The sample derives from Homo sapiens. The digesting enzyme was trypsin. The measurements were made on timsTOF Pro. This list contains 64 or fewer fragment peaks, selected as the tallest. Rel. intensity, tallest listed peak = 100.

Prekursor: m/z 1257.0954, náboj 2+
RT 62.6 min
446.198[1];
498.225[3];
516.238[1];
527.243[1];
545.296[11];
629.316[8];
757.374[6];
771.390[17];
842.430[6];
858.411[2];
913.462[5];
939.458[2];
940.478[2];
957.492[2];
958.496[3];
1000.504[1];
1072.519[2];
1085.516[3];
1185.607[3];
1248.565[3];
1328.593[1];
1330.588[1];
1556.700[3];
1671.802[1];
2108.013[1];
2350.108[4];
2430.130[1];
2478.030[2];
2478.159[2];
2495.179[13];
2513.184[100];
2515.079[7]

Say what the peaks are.
b5-H2O+ at 498.225; b5+ at 516.238; y5+ at 545.296; b6+ at 629.316; b7+ at 757.374; y7+ at 771.390; y8+ at 842.430; b8+ at 858.411; y9+ at 913.462; b9-NH3+ at 940.478; b9+ at 957.492; b10+ at 1072.519; y11+ at 1085.516; b11+ at 1185.607; y13+ at 1328.593; y15+ at 1556.700; prec+ at 2513.184

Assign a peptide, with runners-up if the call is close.
EVESALQTVDLNEGDAAPEPTEAK [99%]

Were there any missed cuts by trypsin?
No missed sites.

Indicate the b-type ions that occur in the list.
b5, b6, b7, b8, b9, b10 and b11.